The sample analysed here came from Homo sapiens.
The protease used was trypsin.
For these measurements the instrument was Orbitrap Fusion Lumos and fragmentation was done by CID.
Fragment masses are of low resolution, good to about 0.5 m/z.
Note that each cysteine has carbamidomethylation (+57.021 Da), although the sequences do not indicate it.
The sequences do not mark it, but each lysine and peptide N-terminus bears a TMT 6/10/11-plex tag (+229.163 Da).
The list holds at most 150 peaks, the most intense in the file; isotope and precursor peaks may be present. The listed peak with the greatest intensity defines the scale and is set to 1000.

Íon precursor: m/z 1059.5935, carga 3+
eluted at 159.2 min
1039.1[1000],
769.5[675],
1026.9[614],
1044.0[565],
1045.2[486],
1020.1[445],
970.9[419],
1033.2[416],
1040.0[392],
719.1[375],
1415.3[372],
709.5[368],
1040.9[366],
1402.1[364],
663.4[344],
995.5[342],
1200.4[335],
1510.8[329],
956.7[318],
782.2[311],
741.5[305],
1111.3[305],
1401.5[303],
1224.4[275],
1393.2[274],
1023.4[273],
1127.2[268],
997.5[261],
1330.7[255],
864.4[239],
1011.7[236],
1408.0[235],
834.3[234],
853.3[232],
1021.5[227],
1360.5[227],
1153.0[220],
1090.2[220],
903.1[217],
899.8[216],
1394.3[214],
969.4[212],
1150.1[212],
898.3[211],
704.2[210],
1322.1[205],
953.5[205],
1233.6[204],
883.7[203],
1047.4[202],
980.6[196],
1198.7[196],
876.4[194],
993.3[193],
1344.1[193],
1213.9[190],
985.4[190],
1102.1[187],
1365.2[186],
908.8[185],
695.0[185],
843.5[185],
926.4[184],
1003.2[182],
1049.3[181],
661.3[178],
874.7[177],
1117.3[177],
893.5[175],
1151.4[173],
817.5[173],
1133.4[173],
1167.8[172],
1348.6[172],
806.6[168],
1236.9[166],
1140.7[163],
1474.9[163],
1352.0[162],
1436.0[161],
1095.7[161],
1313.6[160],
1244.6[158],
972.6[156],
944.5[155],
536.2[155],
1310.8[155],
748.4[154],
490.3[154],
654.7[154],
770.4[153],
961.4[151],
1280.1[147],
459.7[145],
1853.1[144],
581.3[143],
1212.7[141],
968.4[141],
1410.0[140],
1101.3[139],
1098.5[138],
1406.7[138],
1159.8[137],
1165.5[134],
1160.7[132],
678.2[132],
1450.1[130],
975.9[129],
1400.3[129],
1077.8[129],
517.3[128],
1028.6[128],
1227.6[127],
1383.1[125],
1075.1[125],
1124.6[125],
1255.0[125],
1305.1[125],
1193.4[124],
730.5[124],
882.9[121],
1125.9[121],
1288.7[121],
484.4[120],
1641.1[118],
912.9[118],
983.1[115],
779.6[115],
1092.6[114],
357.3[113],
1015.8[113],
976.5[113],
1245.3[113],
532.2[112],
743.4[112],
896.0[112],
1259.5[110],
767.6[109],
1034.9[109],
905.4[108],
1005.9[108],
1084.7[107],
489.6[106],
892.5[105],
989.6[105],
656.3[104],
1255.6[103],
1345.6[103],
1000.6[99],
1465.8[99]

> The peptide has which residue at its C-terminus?
K, that is, lysine.

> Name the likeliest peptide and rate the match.
MEYEWKPDEQGLQQILQLLK
Match probability: 0.98
Competing matches: none found

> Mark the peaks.
730.5: y_4; 843.5: y_5; 956.7: y_6; 1084.7: y_7; 1212.7: y_8; 1510.8: y_11; 490.3: b_2; 782.2: b_4; 968.4: b_5; 769.5: b_8 2+; 983.1: b_12 2+; 1111.3: b_14 2+; 1167.8: b_15 2+; 1224.4: b_16 2+; 1401.5: b_19 2+; 663.4: b_6 2+ or y_9 2+; 926.4: b_11 2+ or y_14 2+

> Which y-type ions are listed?
y4, y5, y6, y7, y8 and y11.

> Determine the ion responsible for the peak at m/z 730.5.
m/z 730.5 = y_4; the last 4 residues (QLLK), charge 1+.

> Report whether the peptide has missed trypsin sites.
No missed cleavages.